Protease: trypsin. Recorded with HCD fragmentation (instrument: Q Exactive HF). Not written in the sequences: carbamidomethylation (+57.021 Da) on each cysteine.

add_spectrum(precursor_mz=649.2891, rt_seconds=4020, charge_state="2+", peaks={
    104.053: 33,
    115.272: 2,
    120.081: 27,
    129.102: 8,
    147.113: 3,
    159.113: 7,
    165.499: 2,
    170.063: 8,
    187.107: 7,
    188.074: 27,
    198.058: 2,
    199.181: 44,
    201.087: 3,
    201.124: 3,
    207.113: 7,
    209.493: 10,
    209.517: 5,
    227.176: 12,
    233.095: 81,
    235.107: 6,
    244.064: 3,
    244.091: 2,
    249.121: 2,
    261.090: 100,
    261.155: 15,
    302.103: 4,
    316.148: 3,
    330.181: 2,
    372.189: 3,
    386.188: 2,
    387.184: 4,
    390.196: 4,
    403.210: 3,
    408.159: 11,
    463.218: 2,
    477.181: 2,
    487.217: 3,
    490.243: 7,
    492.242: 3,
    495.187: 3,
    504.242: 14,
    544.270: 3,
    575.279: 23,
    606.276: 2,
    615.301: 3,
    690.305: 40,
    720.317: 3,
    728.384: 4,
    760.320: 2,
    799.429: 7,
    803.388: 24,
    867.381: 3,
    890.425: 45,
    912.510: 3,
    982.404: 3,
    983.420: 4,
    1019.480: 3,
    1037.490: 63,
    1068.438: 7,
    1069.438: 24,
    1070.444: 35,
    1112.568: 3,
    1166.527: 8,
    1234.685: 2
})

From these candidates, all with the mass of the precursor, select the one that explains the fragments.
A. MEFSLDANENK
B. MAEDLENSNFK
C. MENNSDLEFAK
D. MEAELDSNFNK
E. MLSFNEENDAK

Candidate A, MEFSLDANENK. In terms of matched b and y ions, the counts are 13 for A, 2 for B, 4 for C, 5 for D and 2 for E.

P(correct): 99%
Peak identities: 104.05 -> Imm-M; 120.08 -> Imm-F; 129.10 -> y1-H2O+; 147.11 -> y1+; 201.12 -> internal SL; 207.11 -> internal FS-CO; 233.10 -> a2+; 235.11 -> internal FS; 244.09 -> internal NE; 261.09 -> b2+; 261.16 -> y2+; 316.15 -> internal SLD; 372.19 -> y3-H2O+; 390.20 -> y3+; 408.16 -> b3+; 463.22 -> internal FSLD; 477.18 -> b4-H2O+; 487.22 -> y4-NH3+; 495.19 -> b4+; 504.24 -> y4+; 575.28 -> y5+; 690.31 -> y6+; 803.39 -> y7+; 890.43 -> y8+; 1019.48 -> y9-H2O+; 1037.49 -> y9+; 1166.53 -> y10+